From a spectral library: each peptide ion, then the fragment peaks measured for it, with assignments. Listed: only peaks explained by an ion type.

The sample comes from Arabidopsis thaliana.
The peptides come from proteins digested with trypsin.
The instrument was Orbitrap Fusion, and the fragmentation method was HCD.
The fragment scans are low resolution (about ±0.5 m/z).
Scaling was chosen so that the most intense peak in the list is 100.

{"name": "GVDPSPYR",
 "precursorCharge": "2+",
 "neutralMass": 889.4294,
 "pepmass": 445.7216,
 "msms": {"272.06": [7, "b(3)"], "310.32": [19, "y(5)^2"], "321.12": [2, "y(2)-NH3"], "338.34": [3, "y(2)"], "418.18": [7, "y(3)-NH3"], "419.38": [1, "y(3)-NH3 13C"], "435.31": [28, "y(3)"], "436.30": [7, "y(3) 13C"], "505.23": [3, "y(4)-NH3"], "522.30": [22, "y(4)"], "523.32": [9, "y(4) 13C"], "601.36": [6, "y(5)-H2O"], "619.32": [100, "y(5)"], "620.38": [44, "y(5) 13C"], "734.39": [15, "y(6)"], "735.28": [5, "y(6) 13C"]}}
Conf.: confident